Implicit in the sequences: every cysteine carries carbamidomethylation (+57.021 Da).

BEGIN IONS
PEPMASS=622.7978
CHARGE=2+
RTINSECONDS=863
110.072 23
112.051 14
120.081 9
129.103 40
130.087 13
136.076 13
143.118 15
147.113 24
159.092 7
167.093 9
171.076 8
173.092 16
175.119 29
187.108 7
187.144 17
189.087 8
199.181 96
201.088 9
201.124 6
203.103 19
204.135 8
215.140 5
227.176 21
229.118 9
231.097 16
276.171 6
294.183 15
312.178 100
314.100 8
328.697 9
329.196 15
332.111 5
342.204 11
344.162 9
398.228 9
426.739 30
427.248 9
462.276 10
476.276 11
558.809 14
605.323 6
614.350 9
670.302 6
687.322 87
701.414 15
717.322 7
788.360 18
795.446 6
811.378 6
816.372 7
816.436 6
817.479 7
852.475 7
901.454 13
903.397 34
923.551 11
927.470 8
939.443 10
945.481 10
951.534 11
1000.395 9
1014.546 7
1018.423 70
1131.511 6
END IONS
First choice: LIDSEPYDHR 0.99
Mods: none
Chemical formula: C54H81N15O19
Theoretical neutral mass: 1243.5833 Da
Matched intensity: 49%
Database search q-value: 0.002
Protein match: Sulfite reductase [NADPH] subunit beta (MET5, P47169)
Organism: Saccharomyces cerevisiae
Measured neutral mass: 1243.581 Da
Residues whose order the peaks leave open: P6-D8
Peak labels: 110.072 = imm H, 136.076 = imm Y, 175.119 = y1, 199.181 = a2, 201.124 = int ID-CO, 227.176 = b2, 229.118 = int ID, 312.178 = y2, 314.100 = int DSE-H2O, 332.111 = int DSE, 342.204 = b3, 344.162 = y5^2+, 687.322 = y5, 816.372 = y6, 903.397 = y7, 1018.423 = y8, 1131.511 = y9

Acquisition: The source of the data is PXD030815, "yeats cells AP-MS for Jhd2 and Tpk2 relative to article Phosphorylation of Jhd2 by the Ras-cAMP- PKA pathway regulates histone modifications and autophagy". Biological source: Saccharomyces cerevisiae. The sample: material: affinity-purified protein complexes from cell lysate; medium: YPD rich medium; time: grown to OD600 1.0; extract: anti-FLAG or IgG bead affinity purification, on-bead trypsin digest. Proteins were proteolysed with trypsin. Instrument: Q Exactive HF, HCD.